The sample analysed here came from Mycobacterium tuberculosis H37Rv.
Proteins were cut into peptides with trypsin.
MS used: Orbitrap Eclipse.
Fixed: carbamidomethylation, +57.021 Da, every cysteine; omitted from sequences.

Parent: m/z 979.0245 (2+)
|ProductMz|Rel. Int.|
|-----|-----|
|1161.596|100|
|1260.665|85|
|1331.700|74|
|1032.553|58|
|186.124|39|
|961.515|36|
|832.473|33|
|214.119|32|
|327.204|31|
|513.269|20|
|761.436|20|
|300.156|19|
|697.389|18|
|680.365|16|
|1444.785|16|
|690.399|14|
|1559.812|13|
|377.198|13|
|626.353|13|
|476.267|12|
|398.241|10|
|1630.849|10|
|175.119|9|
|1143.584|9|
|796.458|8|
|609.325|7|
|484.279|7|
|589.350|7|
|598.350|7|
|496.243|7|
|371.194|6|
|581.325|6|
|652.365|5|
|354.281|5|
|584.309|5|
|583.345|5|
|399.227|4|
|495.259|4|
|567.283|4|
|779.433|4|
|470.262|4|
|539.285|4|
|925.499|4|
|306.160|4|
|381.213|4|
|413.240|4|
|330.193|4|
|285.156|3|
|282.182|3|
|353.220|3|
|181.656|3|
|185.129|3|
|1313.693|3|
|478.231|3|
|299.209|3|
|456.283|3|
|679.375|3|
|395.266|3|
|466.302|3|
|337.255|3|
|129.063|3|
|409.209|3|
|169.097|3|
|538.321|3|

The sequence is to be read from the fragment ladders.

Neutral precursor mass: 1956.034 Da, from m/z 979.0245 at charge 2+.

y ions read from the C-terminal end; the starting point is water plus a proton (19.018):
y1 175.119: +156.101 = R
y2 306.160: +131.041 = M
y3 377.198: +71.038 = A
y4 476.267: +99.069 = V
y5 589.350: +113.083 = L/I
y6 690.399: +101.049 = T
y7 761.436: +71.037 = A
y8 832.473: +71.037 = A
y9 961.515: +129.042 = E
y10 1032.553: +71.038 = A
y11 1161.596: +129.043 = E
y12 1260.665: +99.069 = V
y13 1331.700: +71.035 = A
y14 1444.785: +113.085 = L/I
y15 1559.812: +115.027 = D
y16 1630.849: +71.037 = A
The whole peptide (MH+) lies 326.19 above the last y ion, matching a gap (residues unknown)

Here is the b series, read from the N-terminus and starting from a proton (1.007):
b2 214.119: +213.112 = a gap, perhaps G + R, or N + V
b3 327.204: +113.085 = L/I
b4 398.241: +71.037 = A
b5 513.269: +115.028 = D
b6 626.353: +113.084 = L/I
b7 697.389: +71.036 = A
b8 796.458: +99.069 = V
b9 925.499: +129.041 = E

Together the steps give {213.112}LADLAVEAEAATLVAMR, with each open stretch written as its mass. Leu and Ile weigh the same, so both are written L.

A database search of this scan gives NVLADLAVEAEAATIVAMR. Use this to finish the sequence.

213.112: NV, 213.111 by calculation
The whole peptide comes to 1956.035 Da, against 1956.034 measured.

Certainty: 0.99
Peak assignments:
175.119,y1
185.129,LA internal
186.124,a2
214.119,b2
299.209,a3
300.156,LAD internal
306.160,y2
327.204,b3
371.194,ADLA internal
377.198,y3
381.213,b4-NH3
398.241,b4
399.227,VLAD internal
413.240,LADL internal
476.267,y4
495.259,b5-H2O
496.243,b5-NH3
513.269,b5
589.350,y5
609.325,b6-NH3
626.353,b6
679.375,b7-H2O
680.365,b7-NH3
690.399,y6
697.389,b7
761.436,y7
779.433,b8-NH3
796.458,b8
832.473,y8
925.499,b9
961.515,y9
1032.553,y10
1143.584,y11-H2O
1161.596,y11
1260.665,y12
1313.693,y13-H2O
1331.700,y13
1444.785,y14
1559.812,y15
1630.849,y16